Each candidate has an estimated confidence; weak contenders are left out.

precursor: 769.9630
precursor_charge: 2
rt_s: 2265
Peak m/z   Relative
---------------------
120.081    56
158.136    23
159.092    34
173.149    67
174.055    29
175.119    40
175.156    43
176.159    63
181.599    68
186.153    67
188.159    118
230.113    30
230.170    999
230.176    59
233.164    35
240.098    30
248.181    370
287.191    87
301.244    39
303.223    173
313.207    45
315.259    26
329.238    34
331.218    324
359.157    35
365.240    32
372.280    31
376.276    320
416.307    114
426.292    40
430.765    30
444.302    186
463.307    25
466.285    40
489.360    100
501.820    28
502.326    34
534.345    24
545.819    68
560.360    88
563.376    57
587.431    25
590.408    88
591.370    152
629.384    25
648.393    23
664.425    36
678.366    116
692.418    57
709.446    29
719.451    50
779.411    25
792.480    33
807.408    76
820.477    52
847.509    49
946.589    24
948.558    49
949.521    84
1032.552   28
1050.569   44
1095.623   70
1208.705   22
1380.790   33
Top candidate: [+229.1629]-TIFTQETLK[+229.1629], 99%
Elemental formula: C65[13C]8H121N13[15N]2O20 | Calculated mass: 1537.9121 Da | Explained intensity: 61% | Bond coverage: 8 of 8 | Taxon: Rattus norvegicus | Residues whose order the peaks leave open: none
Matched peaks: 230.170 is whole tag, 331.218 is b1, 376.276 is y1, 444.302 is b2, 303.223 is a1, 591.370 is b3, 416.307 is a2, 489.360 is y2, 590.408 is y3, 949.521 is b6, 1095.623 is y7, 563.376 is a3, 692.418 is b4, 120.081 is Imm-F, 820.477 is b5, 719.451 is y4, 948.558 is y6, 847.509 is y5, 1050.569 is b7, 426.292 is b2-H2O, 664.425 is a4, 359.157 is int(TQE), 792.480 is a5, 1032.552 is b7-H2O, 1208.705 is y8

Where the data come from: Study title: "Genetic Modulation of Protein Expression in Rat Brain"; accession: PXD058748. Sample origin: Rattus norvegicus. Sample details: material: whole brain. Cleavage enzyme: trypsin. Instrument: Orbitrap Fusion (fragmentation by HCD).